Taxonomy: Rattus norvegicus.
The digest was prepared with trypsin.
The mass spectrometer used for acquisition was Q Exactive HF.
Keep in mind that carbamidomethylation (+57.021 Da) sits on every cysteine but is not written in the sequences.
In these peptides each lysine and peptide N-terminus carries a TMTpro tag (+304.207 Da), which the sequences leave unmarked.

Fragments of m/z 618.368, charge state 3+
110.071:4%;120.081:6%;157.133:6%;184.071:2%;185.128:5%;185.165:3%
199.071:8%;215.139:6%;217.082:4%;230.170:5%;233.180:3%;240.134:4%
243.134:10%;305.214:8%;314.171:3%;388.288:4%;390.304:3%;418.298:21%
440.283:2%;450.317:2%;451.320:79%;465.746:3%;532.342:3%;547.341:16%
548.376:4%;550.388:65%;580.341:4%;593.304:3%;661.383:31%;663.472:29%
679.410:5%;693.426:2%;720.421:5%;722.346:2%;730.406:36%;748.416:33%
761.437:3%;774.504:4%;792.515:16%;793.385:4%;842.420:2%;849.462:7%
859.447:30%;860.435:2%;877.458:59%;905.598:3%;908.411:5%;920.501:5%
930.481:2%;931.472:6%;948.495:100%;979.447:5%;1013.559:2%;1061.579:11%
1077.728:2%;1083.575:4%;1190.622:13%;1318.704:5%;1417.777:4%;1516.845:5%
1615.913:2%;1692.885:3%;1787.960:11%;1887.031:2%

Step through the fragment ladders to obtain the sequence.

Converting the precursor at m/z 618.368 (3+) to neutral mass gives 1852.082 Da.

Beginning at water plus a proton (19.018), read the y ions from the C-terminus:
y1 451.320: +432.302 = K(+304.21)
y2 550.388: +99.068 = V
y3 663.472: +113.084 = L/I
y4 792.515: +129.043 = E
y5 905.598: +113.083 = L/I
Spacing between the final y ion and MH+: 947.49 = an unassigned stretch

b series, N-terminal residue first, counted from a proton (1.007):
b1 418.298: +417.291 = L/I with the terminal +304.21
b2 547.341: +129.043 = E
b3 661.383: +114.042 = N
b4 748.416: +87.033 = S
b5 877.458: +129.042 = E
b6 948.495: +71.037 = A
b7 1061.579: +113.084 = L/I
b8 1190.622: +129.043 = E
From the last b ion to the whole peptide (MH+ - H2O): 644.46 = an unassigned stretch

Matched to LENSEALELVK, 1852.080 Da calc. The ladders do not distinguish L from I.

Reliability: 99%
Fragment matches: 157.133 int(AL-CO); 185.128 int(AL); 199.071 int(SE-H2O); 215.139 int(LE-CO); 217.082 int(SE); 243.134 int(LE); 305.214 intact tag; 314.171 int(EAL); 390.304 a1+; 418.298 b1+; 451.320 y1+; 547.341 b2+; 550.388 y2+; 661.383 b3+; 663.472 y3+; 720.421 a4+; 730.406 b4-H2O+; 748.416 b4+; 774.504 y4-H2O+; 792.515 y4+; 849.462 a5+; 859.447 b5-H2O+; 860.435 b5-NH3+; 877.458 b5+; 905.598 y5+; 920.501 a6+; 930.481 b6-H2O+; 931.472 b6-NH3+; 948.495 b6+; 1061.579 b7+; 1190.622 b8+; 1417.777 y10-H2O+